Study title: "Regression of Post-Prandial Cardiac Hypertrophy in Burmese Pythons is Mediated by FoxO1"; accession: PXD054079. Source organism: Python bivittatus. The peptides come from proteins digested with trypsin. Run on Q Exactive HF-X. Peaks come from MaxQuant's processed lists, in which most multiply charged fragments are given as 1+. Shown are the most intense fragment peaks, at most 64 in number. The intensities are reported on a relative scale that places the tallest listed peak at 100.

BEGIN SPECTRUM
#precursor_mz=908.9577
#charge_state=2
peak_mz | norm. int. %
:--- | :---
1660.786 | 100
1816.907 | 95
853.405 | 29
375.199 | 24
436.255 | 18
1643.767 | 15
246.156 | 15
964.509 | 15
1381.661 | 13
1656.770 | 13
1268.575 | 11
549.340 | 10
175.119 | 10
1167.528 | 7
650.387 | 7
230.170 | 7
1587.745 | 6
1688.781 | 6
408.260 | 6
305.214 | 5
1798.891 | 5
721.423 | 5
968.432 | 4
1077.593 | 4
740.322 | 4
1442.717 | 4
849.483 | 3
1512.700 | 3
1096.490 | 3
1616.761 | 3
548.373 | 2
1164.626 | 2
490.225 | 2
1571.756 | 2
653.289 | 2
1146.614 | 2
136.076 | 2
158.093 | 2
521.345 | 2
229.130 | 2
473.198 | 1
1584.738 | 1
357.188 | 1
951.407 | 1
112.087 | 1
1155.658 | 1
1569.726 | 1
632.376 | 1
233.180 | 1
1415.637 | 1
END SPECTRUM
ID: [+304.2071]-MLTAQDISYDEAR
Confidence in the match: 0.99
Could also be: n/a
Modifications: a TMTpro tag on the N-terminus
Formula: C71[13C]7H126N18[15N]2O27S
Theoretical neutral mass: 1815.8998 Da
Matched intensity: 65%
Backbone bonds with an ion: 12 of 12
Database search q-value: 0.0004
Source protein: Spectrin beta chain, erythrocytic-like (LOC103067093, A0A9F2WA83)
Location: 1015-1027
Observed mass: 1815.901 Da
Order not fixed by the main ion series: none
Peak annotations: 112.087 Imm-R-NH3; 136.076 Imm-Y; 158.093 y1-NH3; 175.119 y1; 229.130 y2-NH3; 246.156 y2; 305.214 whole tag; 357.188 y3-H2O; 375.199 y3; 408.260 a1; 436.255 b1; 473.198 y4-NH3; 490.225 y4; 521.345 a2; 549.340 b2; 632.376 b3-H2O; 650.387 b3; 653.289 y5; 721.423 b4; 740.322 y6; 849.483 b5; 853.405 y7; 951.407 y8-NH3; 964.509 b6; 968.432 y8; 1077.593 b7; 1096.490 y9; 1146.614 b8-H2O; 1164.626 b8; 1167.528 y10; 1268.575 y11; 1381.661 y12; 1442.717 b10; 1571.756 b11; 1816.907 prec